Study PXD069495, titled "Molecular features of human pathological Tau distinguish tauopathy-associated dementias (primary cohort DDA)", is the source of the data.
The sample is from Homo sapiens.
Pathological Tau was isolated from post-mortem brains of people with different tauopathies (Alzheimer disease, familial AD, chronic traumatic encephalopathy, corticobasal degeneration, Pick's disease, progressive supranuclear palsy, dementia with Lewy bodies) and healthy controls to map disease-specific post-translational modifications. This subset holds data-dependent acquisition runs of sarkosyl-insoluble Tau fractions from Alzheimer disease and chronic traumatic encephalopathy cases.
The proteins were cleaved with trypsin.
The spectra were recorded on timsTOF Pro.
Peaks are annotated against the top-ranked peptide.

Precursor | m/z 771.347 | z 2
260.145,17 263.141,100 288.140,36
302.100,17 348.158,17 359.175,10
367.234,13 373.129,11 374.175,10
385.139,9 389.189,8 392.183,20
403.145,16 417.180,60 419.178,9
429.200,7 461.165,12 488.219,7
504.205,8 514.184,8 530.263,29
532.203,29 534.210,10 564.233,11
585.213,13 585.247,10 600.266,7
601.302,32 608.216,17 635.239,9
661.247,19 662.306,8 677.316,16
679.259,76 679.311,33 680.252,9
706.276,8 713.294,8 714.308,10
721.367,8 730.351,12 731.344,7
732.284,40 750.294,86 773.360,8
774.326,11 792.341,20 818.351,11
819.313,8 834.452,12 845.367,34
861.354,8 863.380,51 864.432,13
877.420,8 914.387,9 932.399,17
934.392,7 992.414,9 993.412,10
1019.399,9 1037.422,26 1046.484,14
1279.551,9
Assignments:
| m/z | ion |
|---|---|
| 260.15 | int. LC[Propionamide]-CO |
| 263.14 | y2 |
| 288.14 | int. LC[Propionamide] |
| 302.10 | b3 |
| 348.16 | int. FEA |
| 359.18 | int. ALC[Propionamide] |
| 374.18 | y3-H2O |
| 385.14 | b4-H2O |
| 392.18 | y3 |
| 403.15 | b4 |
| 417.18 | int. C[Propionamide]IE |
| 488.22 | int. EALC[Propionamide] |
| 530.26 | int. LC[Propionamide]IE |
| 532.20 | b5-H2O |
| 661.25 | b6-H2O |
| 679.26 | b6 |
| 679.31 | y5 |
| 732.28 | b7-H2O |
| 750.29 | b7 |
| 845.37 | b8-H2O |
| 863.38 | b8 |
| 1037.42 | b9 |
| 1279.55 | b11 |
Suggested sequence: ADDTFEALC[Propionamide]IEPF
P(correct): 0.99
Mods: propionamide on C9 | Formula: C69H100N14O24S | Calculated mass: 1540.6756 Da | Bonds covered: 8 of 12 | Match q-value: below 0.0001 | Protein match: Elongin-B (ELOB, Q15370) | Precursor neutral mass: 1540.679 Da